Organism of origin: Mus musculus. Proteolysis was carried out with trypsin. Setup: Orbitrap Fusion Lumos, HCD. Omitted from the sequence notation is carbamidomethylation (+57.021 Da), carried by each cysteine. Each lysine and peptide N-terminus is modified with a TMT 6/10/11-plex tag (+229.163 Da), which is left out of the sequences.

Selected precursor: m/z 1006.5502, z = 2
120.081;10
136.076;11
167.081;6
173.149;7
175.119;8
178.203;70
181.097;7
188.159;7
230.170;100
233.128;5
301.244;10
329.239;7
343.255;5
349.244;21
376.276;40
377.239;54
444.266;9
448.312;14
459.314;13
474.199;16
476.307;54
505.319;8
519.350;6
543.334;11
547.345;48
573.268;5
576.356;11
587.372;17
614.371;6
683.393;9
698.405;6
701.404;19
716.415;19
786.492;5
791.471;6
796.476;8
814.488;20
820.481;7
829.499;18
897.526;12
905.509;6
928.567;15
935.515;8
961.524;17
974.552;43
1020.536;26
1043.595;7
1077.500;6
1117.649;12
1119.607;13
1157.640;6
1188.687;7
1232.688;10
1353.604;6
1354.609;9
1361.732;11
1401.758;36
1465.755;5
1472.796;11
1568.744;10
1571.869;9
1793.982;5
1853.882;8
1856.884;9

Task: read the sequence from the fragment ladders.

The precursor's neutral mass is 2011.086 Da, given m/z 1006.5502 and charge 2+.

b fragments, read from the N-terminus, starting with one proton (1.007):
b1 377.239: +376.232 = F with the terminal +229.16
b2 476.307: +99.068 = V
b3 547.345: +71.038 = A
b5 791.471: +244.126 = a gap, perhaps F + P, or L/I + M
b6 905.509: +114.038 = N
b7 1020.536: +115.027 = D
b8 1119.607: +99.071 = V
b9 1232.688: +113.081 = L/I
b10 1361.732: +129.044 = E
From the end of the b ladder to the whole peptide (MH+, less water): 632.35 = an open gap

Combined: FVA(244.126 Da)NDVLE(632.35 Da). These steps give only the mass of each gap. Leu and Ile weigh the same, so both are written L.

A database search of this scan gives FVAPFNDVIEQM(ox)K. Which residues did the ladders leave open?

244.126 Da is PF, whose residues add up to 244.121.
632.35 Da is QM(ox)K(tmt), whose residues add up to 632.352.
The peptide's calculated mass is 2011.085 Da.

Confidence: very high
Fragment assignments: 376.276 -> y1; 1465.755 -> y10; 377.239 -> b1; 476.307 -> b2; 547.345 -> b3; 791.471 -> b5; 905.509 -> b6; 1020.536 -> b7; 1119.607 -> b8; 1232.688 -> b9; 1361.732 -> b10; 459.314 -> y2-CH4SO; 587.372 -> y3-CH4SO; 716.415 -> y4-CH4SO; 829.499 -> y5-CH4SO; 928.567 -> y6-CH4SO; 974.552 -> y6-H2O; 1043.595 -> y7-CH4SO; 1157.640 -> y8-CH4SO; 1401.758 -> y10-CH4SO; 1472.796 -> y11-CH4SO; 1571.869 -> y12-CH4SO; 349.244 -> a1; 448.312 -> a2; 519.350 -> a3; 474.199 -> internal PFND; 573.268 -> internal PFNDV; 120.081 -> Imm-F; 230.170 -> whole tag